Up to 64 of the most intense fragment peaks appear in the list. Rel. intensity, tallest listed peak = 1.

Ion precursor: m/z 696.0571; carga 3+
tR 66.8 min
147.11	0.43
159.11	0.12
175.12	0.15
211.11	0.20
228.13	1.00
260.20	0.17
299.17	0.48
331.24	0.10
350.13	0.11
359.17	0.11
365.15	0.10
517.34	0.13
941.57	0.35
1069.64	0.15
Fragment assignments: 147.11 -> y1, 260.20 -> y2, 331.24 -> y3, 517.34 -> y5, 941.57 -> y9, 1069.64 -> y10, 228.13 -> b2, 299.17 -> b3, 211.11 -> b2-NH3, 350.13 -> int. AYD
Best hit: VQAAYDAGKIQPDLVSVAIK (prob. 90%)
Mods: none; Chemical formula: C94H156N24O29; Calculated mass: 2085.1470 Da; Mass error: +1.2 ppm; Share of listed intensity explained: 87%; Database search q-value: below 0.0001; Precursor neutral mass: 2085.149 Da

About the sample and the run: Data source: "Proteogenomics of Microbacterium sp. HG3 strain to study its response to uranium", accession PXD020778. Organism(s): Microbacterium sp. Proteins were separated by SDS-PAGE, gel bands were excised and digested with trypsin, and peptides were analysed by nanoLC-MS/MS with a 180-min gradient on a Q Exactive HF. Experimental condition: strain: HG3. The proteins had been digested by trypsin. MS/MS acquired on Q Exactive HF.